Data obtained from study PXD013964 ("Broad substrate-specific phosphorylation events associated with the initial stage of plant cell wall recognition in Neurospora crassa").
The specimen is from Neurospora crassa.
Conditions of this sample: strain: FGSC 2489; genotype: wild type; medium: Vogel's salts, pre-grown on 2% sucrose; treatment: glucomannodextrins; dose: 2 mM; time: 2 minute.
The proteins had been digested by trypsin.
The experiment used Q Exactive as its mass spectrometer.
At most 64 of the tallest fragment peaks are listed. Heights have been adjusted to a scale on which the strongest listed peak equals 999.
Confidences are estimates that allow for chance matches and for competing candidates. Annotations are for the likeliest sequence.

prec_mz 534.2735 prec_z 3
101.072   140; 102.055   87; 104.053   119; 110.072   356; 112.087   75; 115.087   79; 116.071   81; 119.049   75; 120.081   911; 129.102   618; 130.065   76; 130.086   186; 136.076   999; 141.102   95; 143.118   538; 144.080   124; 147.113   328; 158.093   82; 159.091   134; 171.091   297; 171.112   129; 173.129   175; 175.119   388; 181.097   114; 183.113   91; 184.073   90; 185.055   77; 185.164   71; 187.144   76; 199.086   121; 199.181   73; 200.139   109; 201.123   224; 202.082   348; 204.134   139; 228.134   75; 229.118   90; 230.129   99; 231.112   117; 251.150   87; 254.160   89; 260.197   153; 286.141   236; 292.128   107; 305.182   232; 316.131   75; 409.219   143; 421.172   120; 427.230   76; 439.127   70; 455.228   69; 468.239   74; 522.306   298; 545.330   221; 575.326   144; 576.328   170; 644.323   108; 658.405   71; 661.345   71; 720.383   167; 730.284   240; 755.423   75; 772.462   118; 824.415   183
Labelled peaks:
129.10	y1-H2O
130.09	y1-NH3
136.08	immonium Y
147.11	y1
187.14	y3^2+
260.20	y2
286.14	internal IGD
427.23	a3
439.13	internal YC(cam)D
455.23	b3
545.33	y5
730.28	b5
755.42	y7-NH3
772.46	y7
Leading candidate: KYYC(cam)DVNIGDLIK
Confidence in the match: very strong
Other contenders: nothing close
Precursor error: +1.2 ppm | Intensity explained: 30% | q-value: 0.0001 | From protein: DNA replication licensing factor MCM5 (NCU01171, Q1K862) | Species: Neurospora crassa | Order not fixed by the main ion series: K1-Y3, C4-D5, N7-I8, G9-D10